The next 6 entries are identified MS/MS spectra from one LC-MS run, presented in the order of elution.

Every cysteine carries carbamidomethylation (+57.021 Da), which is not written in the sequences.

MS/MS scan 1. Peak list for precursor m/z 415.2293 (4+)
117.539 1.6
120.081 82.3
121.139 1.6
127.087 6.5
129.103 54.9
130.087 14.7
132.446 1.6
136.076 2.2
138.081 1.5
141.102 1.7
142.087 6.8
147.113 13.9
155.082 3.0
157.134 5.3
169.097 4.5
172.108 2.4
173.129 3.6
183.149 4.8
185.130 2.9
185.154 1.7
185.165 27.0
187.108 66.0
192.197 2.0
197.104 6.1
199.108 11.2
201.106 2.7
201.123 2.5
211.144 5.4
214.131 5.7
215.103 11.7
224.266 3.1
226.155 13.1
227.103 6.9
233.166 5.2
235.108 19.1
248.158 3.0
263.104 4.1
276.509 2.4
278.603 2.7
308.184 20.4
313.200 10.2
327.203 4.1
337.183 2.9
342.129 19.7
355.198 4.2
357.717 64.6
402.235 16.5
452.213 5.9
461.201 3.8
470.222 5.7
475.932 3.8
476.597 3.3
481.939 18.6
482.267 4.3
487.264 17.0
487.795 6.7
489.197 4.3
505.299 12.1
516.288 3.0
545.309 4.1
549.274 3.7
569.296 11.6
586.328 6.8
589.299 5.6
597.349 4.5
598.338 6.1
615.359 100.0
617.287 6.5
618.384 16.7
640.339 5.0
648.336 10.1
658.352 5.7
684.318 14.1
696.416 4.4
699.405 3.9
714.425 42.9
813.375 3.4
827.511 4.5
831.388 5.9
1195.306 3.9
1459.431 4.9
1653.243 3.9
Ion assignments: imm. F (120.081), internal PG-CO (127.087), y1-H2O (129.103), y1-NH3 (130.087), y1 (147.113), internal PG (155.082), a2 (187.108), internal PE-CO (199.108), internal GR (214.131), b2 (215.103), internal KP (226.155), internal PE (227.103), internal N(+0.98)F-CO (235.108), y2 (248.158), internal N(+0.98)F (263.104), y8(3+) (276.509), y6(2+) (308.184), internal VGR (313.200), internal PEN(+0.98) (342.129), internal KPE (355.198), y7(2+) (357.717), y4 (402.235), internal KPEN(+0.98) (470.222), y13(3+) (481.939), y9(2+) (487.795), internal PEN(+0.98)F (489.197), y10(2+) (545.309), b5 (569.296), y6-H2O (597.349), y6-NH3 (598.338), y6 (615.359), y12(2+) (658.352), b6 (684.318), y7-H2O (696.416), y7 (714.425), b7-H2O (813.375), y8 (827.511), b7 (831.388)
Peptide call: DVKPEN(+0.98)FLVGRPGTK
Certainty: 99%
Mass error: +2.8 ppm
Organism: Homo sapiens
Residues the ladder does not order: D1-V2, P4-E5, G10-R11, P12-G13

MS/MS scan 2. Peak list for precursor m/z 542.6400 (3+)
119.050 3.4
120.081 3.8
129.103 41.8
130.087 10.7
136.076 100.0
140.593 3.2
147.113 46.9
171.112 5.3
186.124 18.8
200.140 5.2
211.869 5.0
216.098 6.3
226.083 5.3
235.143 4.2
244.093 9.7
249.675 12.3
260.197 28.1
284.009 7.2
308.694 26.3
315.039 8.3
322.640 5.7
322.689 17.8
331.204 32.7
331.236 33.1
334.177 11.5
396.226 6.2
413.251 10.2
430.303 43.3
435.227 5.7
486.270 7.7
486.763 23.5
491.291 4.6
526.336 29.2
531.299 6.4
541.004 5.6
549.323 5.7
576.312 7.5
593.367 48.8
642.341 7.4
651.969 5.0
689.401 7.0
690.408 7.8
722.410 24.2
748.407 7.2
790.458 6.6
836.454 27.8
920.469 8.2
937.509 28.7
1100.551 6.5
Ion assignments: y1-H2O (129.103), y1-NH3 (130.087), imm. Y (136.076), y1 (147.113), b2 (171.112), internal GK (186.124), internal TN (216.098), internal NE-H2O (226.083), internal NE (244.093), y2 (260.197), y3 (331.236), internal YVA (334.177), b4-NH3 (396.226), b4 (413.251), y4 (430.303), b5 (526.336), y5 (593.367), b6 (689.401), y6 (722.410), y7 (836.454), y8-NH3 (920.469), y8 (937.509)
Peptide call: LGKNLYTNEYVAIK
Certainty: 90%
Mass error: +9.7 ppm
Residues the ladder does not order: L1-G2, K3-N4

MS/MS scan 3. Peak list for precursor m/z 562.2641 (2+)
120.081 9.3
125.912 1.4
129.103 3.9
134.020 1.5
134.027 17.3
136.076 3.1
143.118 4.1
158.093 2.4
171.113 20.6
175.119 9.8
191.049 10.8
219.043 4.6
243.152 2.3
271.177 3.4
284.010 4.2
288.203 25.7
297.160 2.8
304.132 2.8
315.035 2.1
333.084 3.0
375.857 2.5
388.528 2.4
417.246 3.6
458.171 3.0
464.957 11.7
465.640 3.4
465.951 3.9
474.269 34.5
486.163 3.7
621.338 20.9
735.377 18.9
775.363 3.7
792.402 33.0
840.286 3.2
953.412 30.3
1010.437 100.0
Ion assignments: imm. F (120.081), a2 (143.118), y1-NH3 (158.093), b2 (171.113), y1 (175.119), y2-NH3 (271.177), y2 (288.203), internal CGN(+0.98) (333.084), y3 (417.246), y4 (474.269), b5-NH3 (486.163), y5 (621.338), y8 (953.412), y9 (1010.437)
Peptide call: IGCGN(+0.98)FGELR
Certainty: 99%
Mass error: +0.8 ppm
Residues the ladder does not order: C3-N5

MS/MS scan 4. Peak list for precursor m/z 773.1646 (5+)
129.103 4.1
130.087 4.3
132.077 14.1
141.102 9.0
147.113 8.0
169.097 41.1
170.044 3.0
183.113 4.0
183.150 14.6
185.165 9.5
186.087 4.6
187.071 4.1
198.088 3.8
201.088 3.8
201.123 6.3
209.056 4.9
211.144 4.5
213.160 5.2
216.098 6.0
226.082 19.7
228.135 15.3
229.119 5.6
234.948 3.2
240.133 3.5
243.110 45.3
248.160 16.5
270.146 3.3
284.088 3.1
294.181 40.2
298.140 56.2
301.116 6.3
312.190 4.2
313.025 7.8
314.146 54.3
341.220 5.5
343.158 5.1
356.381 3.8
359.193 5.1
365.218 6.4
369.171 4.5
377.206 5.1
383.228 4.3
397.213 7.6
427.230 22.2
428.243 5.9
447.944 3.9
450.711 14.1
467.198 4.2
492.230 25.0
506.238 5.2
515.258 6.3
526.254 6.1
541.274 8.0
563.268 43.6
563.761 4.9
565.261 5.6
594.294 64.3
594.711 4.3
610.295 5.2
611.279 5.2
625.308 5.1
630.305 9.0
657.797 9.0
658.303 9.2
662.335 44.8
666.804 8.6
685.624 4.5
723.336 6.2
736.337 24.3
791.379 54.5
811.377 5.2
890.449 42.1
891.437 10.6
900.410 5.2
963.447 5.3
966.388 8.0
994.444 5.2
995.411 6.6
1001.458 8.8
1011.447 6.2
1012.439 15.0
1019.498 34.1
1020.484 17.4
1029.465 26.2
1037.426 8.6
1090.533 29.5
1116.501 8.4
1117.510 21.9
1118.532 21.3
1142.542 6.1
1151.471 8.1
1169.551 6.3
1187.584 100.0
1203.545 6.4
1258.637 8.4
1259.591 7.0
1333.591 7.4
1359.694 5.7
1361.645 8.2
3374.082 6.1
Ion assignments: y1-H2O (129.103), y1-NH3 (130.087), internal AP-CO (141.102), y1 (147.113), internal AP (169.097), internal PI-CO (183.150), internal NA (186.087), internal GE (187.071), internal TN-H2O (198.088), internal AE (201.088), internal EV-CO (201.123), internal PI (211.144), internal TN (216.098), b2-NH3 (226.082), internal LN (228.135), internal EV (229.119), internal APA (240.133), b2 (243.110), y2 (248.160), internal PTA (270.146), internal PIT-H2O (294.181), internal PAE (298.140), internal NGE (301.116), internal PIT (312.190), b3 (314.146), y3-H2O (359.193), y3 (377.206), internal APIT (383.228), b4 (427.230), y4 (492.230), internal PAEVE (526.254), b5 (541.274), y5 (563.268), y11(2+) (594.294), b6-H2O (610.295), b6-NH3 (611.279), y6 (662.335), y7 (791.379), y8 (890.449), b9 (900.410), b10-H2O (1011.447), b10-NH3 (1012.439), y9 (1019.498), b10 (1029.465), y10 (1090.533), b11 (1142.542), y11 (1187.584), y25-NH3(2+) (1259.591)
Peptide call: NQALNSTNGELNADDPTAGHSNAPITAPAEVEVADETK
Certainty: 99%
Mass error: -1.8 ppm
Organism: Homo sapiens
Residues the ladder does not order: N1-Q2, S6-G9, N12-A27

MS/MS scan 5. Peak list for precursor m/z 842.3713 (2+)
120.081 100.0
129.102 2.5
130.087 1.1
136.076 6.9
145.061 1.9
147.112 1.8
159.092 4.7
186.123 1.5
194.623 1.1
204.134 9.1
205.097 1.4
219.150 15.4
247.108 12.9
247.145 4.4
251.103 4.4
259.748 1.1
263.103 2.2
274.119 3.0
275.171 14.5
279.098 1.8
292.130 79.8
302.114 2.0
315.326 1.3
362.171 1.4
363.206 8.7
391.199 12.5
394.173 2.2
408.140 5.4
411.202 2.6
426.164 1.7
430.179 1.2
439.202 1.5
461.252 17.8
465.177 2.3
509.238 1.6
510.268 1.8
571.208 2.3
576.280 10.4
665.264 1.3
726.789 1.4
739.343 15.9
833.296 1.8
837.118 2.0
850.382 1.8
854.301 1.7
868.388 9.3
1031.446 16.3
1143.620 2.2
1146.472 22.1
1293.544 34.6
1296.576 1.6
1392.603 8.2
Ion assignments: imm. F (120.081), y1-H2O (129.102), y1-NH3 (130.087), imm. Y (136.076), b2 (145.061), y1 (147.112), imm. W (159.092), y2-H2O (186.123), y2 (204.134), internal GF (205.097), internal FV-CO (219.150), internal FV (247.145), internal DY-CO (251.103), internal FD (263.103), b3-H2O (274.119), y3 (275.171), internal DY (279.098), b3 (292.130), internal DW (302.114), internal VFD (362.171), a4 (363.206), b4 (391.199), internal DYE (408.140), internal FDY (426.164), y4 (461.252), internal YDW (465.177), internal FVFD (509.238), internal DYEY (571.208), y5 (576.280), y6 (739.343), y7-H2O (850.382), y7 (868.388), y8 (1031.446), y9 (1146.472), y10 (1293.544), y11 (1392.603)
Peptide call: SGFVFDYEYDWAGK
Certainty: 99%
Mass error: +1.6 ppm
Organism: Homo sapiens
Residues the ladder does not order: S1-G2

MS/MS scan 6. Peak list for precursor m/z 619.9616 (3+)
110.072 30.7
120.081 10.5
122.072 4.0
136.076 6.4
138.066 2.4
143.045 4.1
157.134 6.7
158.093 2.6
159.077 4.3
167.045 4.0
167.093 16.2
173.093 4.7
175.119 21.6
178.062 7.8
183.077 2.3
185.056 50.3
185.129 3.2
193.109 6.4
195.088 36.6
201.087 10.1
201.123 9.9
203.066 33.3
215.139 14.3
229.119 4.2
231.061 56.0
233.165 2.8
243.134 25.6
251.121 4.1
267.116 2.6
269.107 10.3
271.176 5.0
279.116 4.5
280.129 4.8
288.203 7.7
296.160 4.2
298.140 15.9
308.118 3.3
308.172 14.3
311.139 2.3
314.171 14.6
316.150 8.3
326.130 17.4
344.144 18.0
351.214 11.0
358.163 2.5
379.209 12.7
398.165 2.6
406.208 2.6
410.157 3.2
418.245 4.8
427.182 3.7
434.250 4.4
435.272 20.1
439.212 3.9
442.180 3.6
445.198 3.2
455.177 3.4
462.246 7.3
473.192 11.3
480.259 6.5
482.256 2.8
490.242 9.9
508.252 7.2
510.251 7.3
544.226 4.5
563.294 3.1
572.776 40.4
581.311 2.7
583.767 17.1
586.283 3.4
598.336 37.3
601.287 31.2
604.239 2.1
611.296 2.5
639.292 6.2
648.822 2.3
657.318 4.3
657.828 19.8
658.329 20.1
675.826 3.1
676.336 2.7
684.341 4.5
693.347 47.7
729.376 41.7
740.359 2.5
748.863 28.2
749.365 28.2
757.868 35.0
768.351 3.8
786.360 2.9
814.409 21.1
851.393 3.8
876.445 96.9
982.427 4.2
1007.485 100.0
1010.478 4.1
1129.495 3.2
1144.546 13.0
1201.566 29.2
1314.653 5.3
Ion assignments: imm. H (110.072), imm. F (120.081), imm. Y (136.076), internal AL-CO (157.134), y1-NH3 (158.093), internal GH-CO (167.093), internal EA-CO (173.093), y1 (175.119), internal EA-H2O (183.077), internal AL (185.129), internal GH (195.088), internal EA (201.087), internal DL-CO (201.123), a2 (203.066), internal LE-CO (215.139), internal DL (229.119), b2 (231.061), internal LE (243.134), internal MF-CO (251.121), internal HM (269.107), y2-NH3 (271.176), internal MF (279.116), y2 (288.203), internal LEA-H2O (296.160), internal LGH (308.172), internal YF (311.139), internal LEA (314.171), a3 (316.150), internal GHM (326.130), b3 (344.144), internal DLE (358.163), internal ALGH (379.209), internal MFM (410.157), y3-NH3 (418.245), y3 (435.272), internal LGHM (439.212), internal FMY (442.180), b4-H2O (455.177), b4 (473.192), b5 (544.226), y8(2+) (572.776), y4-NH3 (581.311), y4 (598.336), y9(2+) (601.287), y10(2+) (657.828), y10(2+) isotope (658.329), y11(2+) (693.347), y5 (729.376), y12-H2O(2+) (748.863), y12-H2O(2+) isotope (749.365), y12(2+) (757.868), y13(2+) (814.409), b8 (851.393), y6 (876.445), b9 (982.427), y7 (1007.485), b10 (1129.495), y8 (1144.546), y9 (1201.566), y10 (1314.653)
Peptide call: DDLEALGHMFMYFLR
Certainty: 99%
Mass error: +2.2 ppm
Residues the ladder does not order: none

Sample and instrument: In terms of species, the sample is from Homo sapiens. The enzyme used for digestion was trypsin. Ions fragmented via HCD.